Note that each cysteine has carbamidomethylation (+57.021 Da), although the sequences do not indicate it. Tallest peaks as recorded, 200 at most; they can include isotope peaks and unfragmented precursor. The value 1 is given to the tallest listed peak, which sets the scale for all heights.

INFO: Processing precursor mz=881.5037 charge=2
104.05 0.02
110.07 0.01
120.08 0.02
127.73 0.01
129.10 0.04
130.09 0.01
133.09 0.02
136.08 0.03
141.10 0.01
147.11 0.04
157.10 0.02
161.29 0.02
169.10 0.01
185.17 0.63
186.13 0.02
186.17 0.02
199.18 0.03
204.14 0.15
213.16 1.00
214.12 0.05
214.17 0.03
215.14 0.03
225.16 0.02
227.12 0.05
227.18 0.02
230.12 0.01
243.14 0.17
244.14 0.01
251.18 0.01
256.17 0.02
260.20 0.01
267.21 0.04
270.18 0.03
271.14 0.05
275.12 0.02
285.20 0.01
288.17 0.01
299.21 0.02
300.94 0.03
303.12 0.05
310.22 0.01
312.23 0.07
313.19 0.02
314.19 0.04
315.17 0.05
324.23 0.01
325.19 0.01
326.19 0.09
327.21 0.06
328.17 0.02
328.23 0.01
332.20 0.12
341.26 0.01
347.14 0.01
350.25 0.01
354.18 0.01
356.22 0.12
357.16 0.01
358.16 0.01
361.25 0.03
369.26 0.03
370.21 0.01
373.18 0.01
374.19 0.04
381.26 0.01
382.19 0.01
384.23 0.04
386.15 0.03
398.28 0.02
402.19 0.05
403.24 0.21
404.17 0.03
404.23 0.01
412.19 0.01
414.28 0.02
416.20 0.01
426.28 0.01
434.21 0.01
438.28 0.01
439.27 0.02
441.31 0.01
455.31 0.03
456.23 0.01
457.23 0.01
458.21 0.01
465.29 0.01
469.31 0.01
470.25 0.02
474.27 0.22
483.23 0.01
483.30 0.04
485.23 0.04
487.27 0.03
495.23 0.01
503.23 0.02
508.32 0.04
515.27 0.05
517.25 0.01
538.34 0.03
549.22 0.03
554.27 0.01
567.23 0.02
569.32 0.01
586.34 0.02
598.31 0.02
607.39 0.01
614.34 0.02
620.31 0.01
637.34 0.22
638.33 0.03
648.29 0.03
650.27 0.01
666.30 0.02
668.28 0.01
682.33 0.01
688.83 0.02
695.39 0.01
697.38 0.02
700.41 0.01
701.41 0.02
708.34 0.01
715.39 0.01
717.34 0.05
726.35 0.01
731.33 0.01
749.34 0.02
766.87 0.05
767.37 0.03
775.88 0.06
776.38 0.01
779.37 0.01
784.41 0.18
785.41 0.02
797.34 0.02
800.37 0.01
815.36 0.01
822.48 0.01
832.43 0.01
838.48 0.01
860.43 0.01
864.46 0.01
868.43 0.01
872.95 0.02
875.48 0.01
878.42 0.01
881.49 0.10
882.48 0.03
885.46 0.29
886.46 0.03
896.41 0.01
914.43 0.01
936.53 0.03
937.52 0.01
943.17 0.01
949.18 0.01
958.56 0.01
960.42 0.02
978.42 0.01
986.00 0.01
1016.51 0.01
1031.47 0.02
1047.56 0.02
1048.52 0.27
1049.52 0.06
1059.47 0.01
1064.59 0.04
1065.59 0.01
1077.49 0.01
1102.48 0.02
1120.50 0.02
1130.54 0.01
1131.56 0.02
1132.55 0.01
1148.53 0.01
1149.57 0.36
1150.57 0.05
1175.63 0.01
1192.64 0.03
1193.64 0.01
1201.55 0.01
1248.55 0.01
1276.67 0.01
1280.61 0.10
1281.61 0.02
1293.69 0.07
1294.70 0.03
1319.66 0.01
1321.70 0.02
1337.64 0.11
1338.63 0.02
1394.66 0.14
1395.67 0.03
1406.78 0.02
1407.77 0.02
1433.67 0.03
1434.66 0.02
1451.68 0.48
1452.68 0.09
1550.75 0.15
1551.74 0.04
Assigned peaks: 147.11 [y1] | 260.20 [y2] | 361.25 [y3] | 508.32 [y4] | 607.39 [y5] | 822.48 [y7] | 936.53 [y8] | 1064.59 [y9] | 1192.64 [y10] | 1293.69 [y11] | 1406.78 [y12] | 243.14 [b2] | 356.22 [b3] | 469.31 [b4] | 129.10 [y1-18] | 130.09 [y1-17] | 403.24 [y7-17^2] | 1047.56 [y9-17] | 1175.63 [y10-17] | 1276.67 [y11-17] | 695.39 [y12-17^2] | 215.14 [a2] | 328.23 [a3] | 441.31 [a4] | 120.08 [F immonium] | 244.14 [b2 isotope] | 1065.59 [y9 isotope] | 1193.64 [y10 isotope] | 1294.70 [y11 isotope]
Putative IDs: {"IEIITQQNSQVFTIK": 0.90}
Molecular formula: C79H132N20O25 | Calculated monoisotopic mass: 1760.9672 Da | Precursor mass error: +14.5 ppm | Backbone bonds with an ion: 12 of 14 | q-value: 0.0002 | Species: Carnobacterium divergens | Precursor neutral mass: 1760.993 Da | Order taken from the database: I1-E2, S9-Q10
Likely interfering peptide: VLVGGGMTYTFYAAQGK, charge 2, m/z 881.96; its peaks: 204.14 [y2] | 213.16 [b2] | 312.23 [b3] | 332.20 [y3] | 369.26 [b4] | 426.28 [b5] | 474.27 [y5] | 483.30 [b6] | 614.34 [b7] | 637.34 [y6] | 715.39 [b8] | 784.41 [y7] | 885.46 [y8] | 1048.52 [y9] | 1149.57 [y10] | 1280.61 [y11] | 1337.64 [y12] | 1394.66 [y13] | 1451.68 [y14] | 1550.75 [y15]

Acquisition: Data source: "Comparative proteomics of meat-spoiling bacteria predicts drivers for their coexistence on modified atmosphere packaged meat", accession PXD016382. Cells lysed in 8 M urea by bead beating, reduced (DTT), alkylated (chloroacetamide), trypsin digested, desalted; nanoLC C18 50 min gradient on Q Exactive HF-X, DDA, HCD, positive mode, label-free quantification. Experimental condition: material: bacterial cells; medium: meat simulation medium; time: exponential growth phase. The proteins underwent trypsin digestion. The measurements used Q Exactive HF-X as the mass spectrometer and HCD for fragmentation.